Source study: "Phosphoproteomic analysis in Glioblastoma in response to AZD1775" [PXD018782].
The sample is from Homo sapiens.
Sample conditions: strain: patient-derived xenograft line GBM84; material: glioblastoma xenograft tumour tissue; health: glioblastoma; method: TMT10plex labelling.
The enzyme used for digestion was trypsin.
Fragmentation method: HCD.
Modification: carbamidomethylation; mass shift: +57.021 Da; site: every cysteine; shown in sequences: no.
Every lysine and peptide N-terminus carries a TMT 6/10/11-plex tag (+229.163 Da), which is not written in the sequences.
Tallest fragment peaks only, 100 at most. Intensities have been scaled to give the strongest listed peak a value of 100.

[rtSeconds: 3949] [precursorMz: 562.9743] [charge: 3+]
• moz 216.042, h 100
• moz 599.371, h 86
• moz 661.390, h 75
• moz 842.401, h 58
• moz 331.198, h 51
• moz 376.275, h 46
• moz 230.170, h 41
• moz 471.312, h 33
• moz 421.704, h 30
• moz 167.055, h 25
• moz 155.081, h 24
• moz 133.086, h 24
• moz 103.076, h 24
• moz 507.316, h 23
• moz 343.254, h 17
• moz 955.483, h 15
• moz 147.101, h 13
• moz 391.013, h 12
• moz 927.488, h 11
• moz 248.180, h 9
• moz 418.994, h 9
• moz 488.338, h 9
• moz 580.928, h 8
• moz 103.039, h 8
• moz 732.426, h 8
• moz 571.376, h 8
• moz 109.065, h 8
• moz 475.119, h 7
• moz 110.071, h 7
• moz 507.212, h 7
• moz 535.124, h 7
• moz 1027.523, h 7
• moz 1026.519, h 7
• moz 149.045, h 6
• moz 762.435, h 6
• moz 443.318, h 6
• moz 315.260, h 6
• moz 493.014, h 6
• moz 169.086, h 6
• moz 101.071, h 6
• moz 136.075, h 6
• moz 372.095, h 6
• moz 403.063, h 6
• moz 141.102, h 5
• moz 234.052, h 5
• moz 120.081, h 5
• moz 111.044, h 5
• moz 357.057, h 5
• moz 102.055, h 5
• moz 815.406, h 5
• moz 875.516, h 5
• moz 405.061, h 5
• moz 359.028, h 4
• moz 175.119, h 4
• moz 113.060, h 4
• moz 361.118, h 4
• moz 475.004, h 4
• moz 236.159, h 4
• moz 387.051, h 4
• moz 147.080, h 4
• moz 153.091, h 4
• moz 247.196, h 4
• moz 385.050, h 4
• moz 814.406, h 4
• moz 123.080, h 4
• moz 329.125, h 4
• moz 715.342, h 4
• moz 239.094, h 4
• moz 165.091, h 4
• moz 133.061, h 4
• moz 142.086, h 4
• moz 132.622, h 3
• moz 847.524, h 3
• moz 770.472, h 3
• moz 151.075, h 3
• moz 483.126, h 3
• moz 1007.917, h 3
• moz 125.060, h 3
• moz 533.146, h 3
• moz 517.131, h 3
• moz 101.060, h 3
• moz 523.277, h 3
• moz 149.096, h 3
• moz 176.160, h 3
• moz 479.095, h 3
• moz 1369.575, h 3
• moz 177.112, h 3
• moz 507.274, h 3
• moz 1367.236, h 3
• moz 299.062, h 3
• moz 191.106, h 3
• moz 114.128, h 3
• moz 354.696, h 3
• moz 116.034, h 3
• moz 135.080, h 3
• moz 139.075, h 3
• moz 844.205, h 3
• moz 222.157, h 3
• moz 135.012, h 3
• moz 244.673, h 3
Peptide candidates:
- LQQY[Phospho]IAPGMK: confident, 99%
Molecular formula: C68[13C]8H126N15[15N]2O21PS
Monoisotopic mass: 1685.8982 Da
Cleavages seen: 8 of 9
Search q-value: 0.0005
Source protein: Ephrin type-B receptor 3 (EPHB3, P54753)
Species: Homo sapiens
Neutral mass: 1685.901 Da
Order taken from the database: P7-G8
Peak assignments:
101.071 immonium Q
136.075 immonium Y
155.081 internal PG
216.042 immonium Y(ph)
230.170 tag ion
315.260 a1
331.198 y4 2+
343.254 b1
372.095 internal QY[Phospho]
376.275 y1
443.318 a2
471.312 b2
507.316 y2
571.376 a3
599.371 b3
661.390 y4
732.426 y5
814.406 a4
842.401 b4
927.488 a5
955.483 b5
1026.519 b6
1027.523 b6 M+1